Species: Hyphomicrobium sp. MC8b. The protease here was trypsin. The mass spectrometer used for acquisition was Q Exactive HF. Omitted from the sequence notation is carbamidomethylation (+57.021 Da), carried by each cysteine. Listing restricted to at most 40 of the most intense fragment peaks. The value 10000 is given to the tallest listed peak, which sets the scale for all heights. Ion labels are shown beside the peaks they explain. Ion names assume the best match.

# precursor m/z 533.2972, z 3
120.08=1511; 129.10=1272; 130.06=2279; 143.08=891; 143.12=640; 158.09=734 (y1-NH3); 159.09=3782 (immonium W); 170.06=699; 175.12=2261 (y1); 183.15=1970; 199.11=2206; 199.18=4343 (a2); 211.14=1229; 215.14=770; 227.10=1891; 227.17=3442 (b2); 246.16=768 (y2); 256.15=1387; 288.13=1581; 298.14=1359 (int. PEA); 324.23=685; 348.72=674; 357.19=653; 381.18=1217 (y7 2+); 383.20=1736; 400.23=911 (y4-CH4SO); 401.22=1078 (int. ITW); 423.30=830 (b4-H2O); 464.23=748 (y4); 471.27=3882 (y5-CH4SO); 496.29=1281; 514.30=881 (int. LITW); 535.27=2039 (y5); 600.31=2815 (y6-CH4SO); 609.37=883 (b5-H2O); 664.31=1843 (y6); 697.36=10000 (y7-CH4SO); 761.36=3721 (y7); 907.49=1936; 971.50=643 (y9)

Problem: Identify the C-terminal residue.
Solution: R, arginine.

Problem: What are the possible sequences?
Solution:
* ILITWPLPEAAM(ox)AR, confident

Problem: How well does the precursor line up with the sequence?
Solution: Against the calculated m/z of 533.2972, the error is 0.0 ppm.

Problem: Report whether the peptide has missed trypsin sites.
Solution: Count: 0.

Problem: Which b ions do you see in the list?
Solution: b2.

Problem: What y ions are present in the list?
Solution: y1, y2, y4, y5, y6, y7 and y9.